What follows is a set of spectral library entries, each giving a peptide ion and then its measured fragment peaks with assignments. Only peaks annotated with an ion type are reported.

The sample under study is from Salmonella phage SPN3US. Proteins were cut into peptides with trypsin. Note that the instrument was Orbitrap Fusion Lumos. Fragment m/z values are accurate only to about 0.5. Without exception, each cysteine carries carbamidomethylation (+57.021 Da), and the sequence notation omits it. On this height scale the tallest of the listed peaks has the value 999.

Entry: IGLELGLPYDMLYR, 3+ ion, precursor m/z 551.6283
- 136.1=808 [Y immonium]
- 143.1=999 [a2]
- 171.1=718 [b2]
- 175.2=766 [y1]
- 284.1=546 [b3]
- 451.3=474 [y3]
- 582.3=619 [y4]
- 697.4=918 [y5]
- 860.5=887 [y6]
- 957.4=497 [y7]
Confidence in the match: secure, 99%

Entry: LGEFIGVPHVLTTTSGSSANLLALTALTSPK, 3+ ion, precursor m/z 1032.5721
- 171.2=145 [b2]
- 244.2=267 [y2]
- 300.2=342 [b3]
- 331.2=327 [y3]
- 419.3=257 [a4]
- 432.3=205 [y4]
- 447.3=802 [b4]
- 545.3=155 [y5]
- 560.3=134 [b5]
- 616.4=251 [y6]
- 716.4=237 [b7]
- 717.4=536 [y7]
- 718.5=121 [y7 iso1]
- 830.5=511 [y8]
- 831.5=138 [y8 iso1]
- 901.6=999 [y9]
- 902.5=346 [y9 iso1]
- 985.2=160 [b20^2]
- 1014.6=859 [y10]
- 1015.6=328 [y10 iso1]
- 1041.7=181 [b21^2]
- 1049.5=121 [b10]
- 1127.8=201 [y11]
- 1241.7=286 [y12]
- 1242.6=119 [y12 iso1]
Confidence in the match: secure, 99%

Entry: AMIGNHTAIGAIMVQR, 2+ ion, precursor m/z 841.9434
- 110.2=401 [H immonium]
- 157.1=226 [y1-H2O]
- 175.1=817 [y1 or a2]
- 185.1=320 [b2-H2O]
- 203.1=302 [b2]
- 288.2=433 [a3]
- 402.2=203 [y3]
- 533.4=235 [y4]
- 596.2=251 [a6]
- 598.9=223 [y11^2]
- 624.4=294 [b6]
- 646.4=209 [y5]
- 684.4=183 [y13^2]
- 740.9=317 [y14^2]
- 774.4=999 [y7]
- 796.3=205 [b8]
- 833.1=856 [precursor-H2O^2]
- 887.5=522 [y8]
- 909.5=176 [b9]
- 958.5=739 [y9]
- 959.5=183 [y9 iso1]
- 1059.6=836 [y10]
- 1196.7=270 [y11]
Confidence in the match: secure, 99%